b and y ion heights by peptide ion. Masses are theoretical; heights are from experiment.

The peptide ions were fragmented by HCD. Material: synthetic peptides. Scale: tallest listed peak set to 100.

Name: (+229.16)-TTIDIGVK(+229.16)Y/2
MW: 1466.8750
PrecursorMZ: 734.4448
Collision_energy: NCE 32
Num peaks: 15
331.218 21 b1
432.266 22 b2
539.339 28 y2
545.350 15 b3
638.407 12 y3
643.908 46 b8^2
660.377 100 b4
695.429 45 y4
773.461 25 b5
808.513 78 y5
830.482 24 b6
923.540 40 y6
929.551 25 b7
1036.624 18 y7
1137.672 29 y8

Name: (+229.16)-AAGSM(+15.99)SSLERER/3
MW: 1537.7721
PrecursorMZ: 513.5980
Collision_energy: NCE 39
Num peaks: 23
175.119 100 y1
230.635 76 y3^2
295.156 4 y4^2
301.207 21 b1
304.162 17 y2
351.698 14 y5^2
372.244 18 b2
395.214 38 y6^2
429.266 35 b3
438.730 27 y7^2
460.263 9 y3
512.248 2 y8^2
516.298 72 b4
584.275 3 y10^2
589.305 6 y4
619.793 3 y11^2
663.333 6 b5
682.838 7 b11^2
702.389 3 y5
750.365 3 b6
789.421 3 y6
837.397 4 b7
876.453 3 y7

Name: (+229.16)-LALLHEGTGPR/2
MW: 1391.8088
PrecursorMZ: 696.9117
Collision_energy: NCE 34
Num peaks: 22
175.119 39 y1
272.172 12 y2
329.193 12 y3
343.254 100 b1
389.263 9 b5^2
414.291 85 b2
453.784 9 b6^2
482.295 14 b7^2
487.262 97 y5
527.375 91 b3
532.819 11 b8^2
561.329 8 b9^2
616.305 26 y6
640.460 79 b4
753.364 68 y7
777.518 31 b5
866.448 64 y8
906.561 39 b6
963.582 9 b7
979.532 39 y9
1050.569 94 y10
1121.652 10 b9

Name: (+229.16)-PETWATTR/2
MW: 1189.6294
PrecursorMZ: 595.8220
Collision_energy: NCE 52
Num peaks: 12
175.119 100 y1
276.167 17 y2
327.223 2 b1
377.214 8 y3
448.251 10 y4
456.266 80 b2
557.313 59 b3
634.331 5 y5
735.378 5 y6
743.393 9 b4
814.430 2 b5
864.421 1 y7

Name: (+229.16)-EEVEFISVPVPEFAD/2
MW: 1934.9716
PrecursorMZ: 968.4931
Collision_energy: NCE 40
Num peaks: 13
134.045 2 y1
205.082 10 y2
352.150 14 y3
359.213 15 b1
481.193 2 y4
488.255 44 b2
578.246 27 y5
587.324 33 b3
716.366 100 b4
863.435 74 b5
976.519 30 b6
1063.551 25 b7
1162.619 3 b8

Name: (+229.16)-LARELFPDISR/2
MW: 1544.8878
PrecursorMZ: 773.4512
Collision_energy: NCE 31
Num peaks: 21
175.119 26 y1
262.151 4 y2
343.254 5 b1
375.235 100 y3
414.291 2 b2
570.393 5 b3
586.337 15 b8^2
587.315 6 y5
602.328 3 y10^2
642.879 4 b9^2
686.395 9 b10^2
699.435 4 b4
812.519 3 b5
847.467 7 y7
959.588 8 b6
976.510 7 y8
1056.640 1 b7
1171.667 97 b8
1203.648 2 y10
1284.751 5 b9
1371.783 11 b10

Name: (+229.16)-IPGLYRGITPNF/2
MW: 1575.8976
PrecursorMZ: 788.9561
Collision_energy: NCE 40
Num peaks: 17
166.086 13 y1
280.129 39 y2
343.254 8 b1
377.182 76 y3
465.292 32 b6^2
478.230 15 y4
493.803 15 b7^2
497.328 14 b3
550.345 13 b8^2
600.869 15 b9^2
610.413 100 b4
706.417 15 b11^2
773.476 49 b5
804.436 8 y7
967.500 11 y8
1080.584 9 y9
1099.682 8 b8